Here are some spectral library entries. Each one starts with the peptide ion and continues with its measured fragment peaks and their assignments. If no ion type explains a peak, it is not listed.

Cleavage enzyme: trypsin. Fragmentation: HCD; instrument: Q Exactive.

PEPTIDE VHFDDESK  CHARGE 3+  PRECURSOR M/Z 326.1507
101.108 3 imm. K
102.056 26 imm. E
110.072 26 imm. H
120.081 100 imm. F
129.103 70 y1-H2O
130.087 54 y1-NH3
147.113 83 y1
209.140 8 a2
216.135 4 y2-H2O
234.145 27 y2
237.134 45 b2
345.178 19 y3-H2O
384.203 10 b3
499.232 7 b4
614.256 9 b5
Probability: 99%